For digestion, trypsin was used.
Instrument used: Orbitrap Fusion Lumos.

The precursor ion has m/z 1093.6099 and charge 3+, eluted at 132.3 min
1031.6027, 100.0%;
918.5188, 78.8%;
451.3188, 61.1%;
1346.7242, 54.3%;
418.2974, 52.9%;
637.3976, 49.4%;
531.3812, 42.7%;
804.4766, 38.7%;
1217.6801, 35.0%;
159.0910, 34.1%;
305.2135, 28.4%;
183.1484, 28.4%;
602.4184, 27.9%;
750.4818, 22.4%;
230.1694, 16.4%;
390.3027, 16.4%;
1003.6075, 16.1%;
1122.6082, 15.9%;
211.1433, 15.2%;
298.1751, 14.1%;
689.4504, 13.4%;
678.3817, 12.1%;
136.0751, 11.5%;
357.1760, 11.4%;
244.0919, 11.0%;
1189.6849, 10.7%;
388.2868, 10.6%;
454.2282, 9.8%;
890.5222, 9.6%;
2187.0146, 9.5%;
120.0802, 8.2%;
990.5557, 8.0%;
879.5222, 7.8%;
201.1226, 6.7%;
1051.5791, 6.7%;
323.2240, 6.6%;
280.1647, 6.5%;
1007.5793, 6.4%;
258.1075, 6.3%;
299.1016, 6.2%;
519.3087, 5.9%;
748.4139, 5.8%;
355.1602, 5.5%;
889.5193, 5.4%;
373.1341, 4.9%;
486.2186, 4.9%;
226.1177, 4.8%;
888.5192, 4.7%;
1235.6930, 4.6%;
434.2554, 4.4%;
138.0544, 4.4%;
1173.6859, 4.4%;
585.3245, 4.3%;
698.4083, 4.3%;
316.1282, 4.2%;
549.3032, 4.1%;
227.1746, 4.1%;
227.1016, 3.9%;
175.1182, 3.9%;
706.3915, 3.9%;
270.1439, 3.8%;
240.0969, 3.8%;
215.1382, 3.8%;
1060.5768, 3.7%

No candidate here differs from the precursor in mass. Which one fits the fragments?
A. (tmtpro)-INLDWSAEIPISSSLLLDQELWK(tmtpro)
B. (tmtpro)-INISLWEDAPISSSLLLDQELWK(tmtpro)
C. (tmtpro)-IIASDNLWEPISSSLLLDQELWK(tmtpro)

Option C, (tmtpro)-IIASDNLWEPISSSLLLDQELWK(tmtpro). b and y ion matches: 10 for A, 11 for B and 16 for C.

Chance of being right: 99%
Assigned peaks: 451.3188: y1 +K(tmtpro), 637.3976: y2 +W, 750.4818: y3 +L, 879.5222: y4 +E, 1007.5793: y5 +Q, 1122.6082: y6 +D, 1235.6930: y7 +L, 418.2974: b1 +(tmtpro)-I, 531.3812: b2 +I, 602.4184: b3 +A, 689.4504: b4 +S, 804.4766: b5 +D, 918.5188: b6 +N, 1031.6027: b7 +L, 1217.6801: b8 +W, 1346.7242: b9 +E, 990.5557: y5-NH3, 390.3027: a1, 890.5222: a6, 1003.6075: a7, 1189.6849: a8, 183.1484: int. PI-CO, 201.1226: int. IS, 211.1433: int. PI, 227.1016: int. EP, 227.1746: int. LL, 240.0969: int. QE-H2O, 244.0919: int. DQ, 258.1075: int. QE, 280.1647: int. PIS-H2O, 298.1751: int. PIS, 316.1282: int. WE, 357.1760: int. LDQ, 373.1341: int. DQE, 486.2186: int. LDQE, 585.3245: int. PISSSL, 159.0910: imm W, 305.2135: cleaved tag